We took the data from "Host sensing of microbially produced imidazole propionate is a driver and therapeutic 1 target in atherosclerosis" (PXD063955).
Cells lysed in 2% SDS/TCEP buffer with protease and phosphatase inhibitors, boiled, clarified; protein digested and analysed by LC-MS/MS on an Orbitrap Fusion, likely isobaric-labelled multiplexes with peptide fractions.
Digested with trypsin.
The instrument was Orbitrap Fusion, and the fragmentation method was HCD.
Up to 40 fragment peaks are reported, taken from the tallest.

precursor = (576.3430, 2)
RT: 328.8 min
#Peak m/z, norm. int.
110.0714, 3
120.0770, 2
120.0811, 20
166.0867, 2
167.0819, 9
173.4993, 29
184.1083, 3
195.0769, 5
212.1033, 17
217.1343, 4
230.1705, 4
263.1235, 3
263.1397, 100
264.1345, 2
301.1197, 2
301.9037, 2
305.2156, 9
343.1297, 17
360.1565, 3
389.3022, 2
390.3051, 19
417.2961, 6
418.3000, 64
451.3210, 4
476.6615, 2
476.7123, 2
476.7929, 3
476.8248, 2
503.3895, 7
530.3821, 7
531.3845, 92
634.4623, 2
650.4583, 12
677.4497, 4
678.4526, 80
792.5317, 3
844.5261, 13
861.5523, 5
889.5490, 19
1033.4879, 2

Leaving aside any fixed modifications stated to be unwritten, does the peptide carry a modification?
Yes. Modification(s): a TMTpro tag on the N-terminus.

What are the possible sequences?
[TMTpro]-LIFPNPF, 90%

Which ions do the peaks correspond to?
166.0867 is y1 +F | 263.1397 is y2 +P | 418.3000 is b1 +[TMTpro]-L | 531.3845 is b2 +I | 678.4526 is b3 +F | 889.5490 is b5 +PN | 360.1565 is y3-17 | 390.3051 is a1 | 503.3895 is a2 | 650.4583 is a3 | 861.5523 is a5 | 184.1083 is int PN-28 | 212.1033 is int PN | 120.0811 is imm F | 305.2156 is cleaved tag